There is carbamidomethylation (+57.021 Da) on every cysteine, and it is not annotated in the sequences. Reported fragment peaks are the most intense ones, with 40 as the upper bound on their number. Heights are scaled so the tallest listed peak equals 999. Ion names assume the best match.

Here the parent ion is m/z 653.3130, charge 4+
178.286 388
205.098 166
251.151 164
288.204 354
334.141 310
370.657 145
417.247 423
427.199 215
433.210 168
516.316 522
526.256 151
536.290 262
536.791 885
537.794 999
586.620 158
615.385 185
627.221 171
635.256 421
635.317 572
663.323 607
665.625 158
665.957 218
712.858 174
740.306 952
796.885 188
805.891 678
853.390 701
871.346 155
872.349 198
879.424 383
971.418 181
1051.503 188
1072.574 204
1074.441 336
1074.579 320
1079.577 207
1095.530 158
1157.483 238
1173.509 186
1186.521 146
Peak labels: 288.204 -> y2 +IR | 417.247 -> y3 +E | 516.316 -> y4 +V | 615.385 -> y5 +V | 1095.530 -> y9 | 663.323 -> y11(2+) +MV | 712.858 -> y12(2+) +V | 805.891 -> y14(2+) +GE | 879.424 -> y15(2+) +F | 251.151 -> b2 +LH | 740.306 -> b6 | 370.657 -> b6(2+) | 853.390 -> b7 +L | 427.199 -> b7(2+) | 1186.521 -> b10 +FGE | 796.885 -> y14-H2O(2+) | 205.098 -> int. FG | 334.141 -> int. FGE | 433.210 -> int. DLFG
Matches:
1) LHNMEDLFGEVMVPTEEVVEIR, carrying an aluminium ion in place of three protons (+23.958 Da) at an undetermined site (90%)
From protein: Transcription termination/antitermination protein NusG (nusG, P0AFG1)
Measured neutral mass: 2609.223 Da

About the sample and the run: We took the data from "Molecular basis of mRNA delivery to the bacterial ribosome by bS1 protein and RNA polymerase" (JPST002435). The sample was prepared from Escherichia coli. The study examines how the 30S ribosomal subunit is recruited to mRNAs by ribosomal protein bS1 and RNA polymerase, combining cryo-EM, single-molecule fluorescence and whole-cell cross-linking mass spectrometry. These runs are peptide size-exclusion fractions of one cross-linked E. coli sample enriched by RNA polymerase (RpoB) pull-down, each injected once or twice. Experimental condition: fraction: peptide SEC fraction 6. Protease: trypsin. MS/MS on Orbitrap Fusion Lumos, fragmentation by HCD.